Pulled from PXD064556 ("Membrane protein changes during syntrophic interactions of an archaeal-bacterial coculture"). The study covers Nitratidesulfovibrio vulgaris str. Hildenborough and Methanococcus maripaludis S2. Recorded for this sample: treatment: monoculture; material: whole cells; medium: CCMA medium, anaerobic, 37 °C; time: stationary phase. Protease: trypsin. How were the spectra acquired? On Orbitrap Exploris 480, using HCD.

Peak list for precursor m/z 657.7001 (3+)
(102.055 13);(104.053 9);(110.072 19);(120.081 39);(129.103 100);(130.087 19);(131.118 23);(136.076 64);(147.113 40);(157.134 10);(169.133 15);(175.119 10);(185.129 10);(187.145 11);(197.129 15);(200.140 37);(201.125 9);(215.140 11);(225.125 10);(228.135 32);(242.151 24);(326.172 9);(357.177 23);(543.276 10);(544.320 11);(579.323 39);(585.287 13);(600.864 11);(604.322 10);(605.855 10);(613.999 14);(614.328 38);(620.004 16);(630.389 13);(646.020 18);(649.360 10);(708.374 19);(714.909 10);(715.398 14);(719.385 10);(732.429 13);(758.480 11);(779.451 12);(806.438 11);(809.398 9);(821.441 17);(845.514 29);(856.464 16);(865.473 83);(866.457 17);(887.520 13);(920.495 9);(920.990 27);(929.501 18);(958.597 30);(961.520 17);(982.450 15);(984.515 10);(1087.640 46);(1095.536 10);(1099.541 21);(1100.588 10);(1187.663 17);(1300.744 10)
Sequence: IQGDEKISNVEKAIDALK (99%)
Elemental formula: C85H147N23O30
Backbone bonds with an ion: 9 of 17
Protein: 3,4-dihydroxy-2-butanone 4-phosphate synthase (ribB, Q6M0T5)
Species: Methanococcus maripaludis
Residues whose order the peaks leave open: G3-D4, E5-K6, S8-V10, A13-L17
What each peak is:
ion	m/z
y1-H2O	129.103
y16++	865.473
y1	147.113
y17-NH3++	920.990
b2	242.151
y1-NH3	130.087
y17++	929.501
y11	1187.663
y17+++	620.004
y16-H2O++	856.464
immonium E	102.055
y8	887.520
y6	630.389
y14++	779.451
y7	758.480
b2-NH3	225.125
y12	1300.744
y17-H2O++	920.495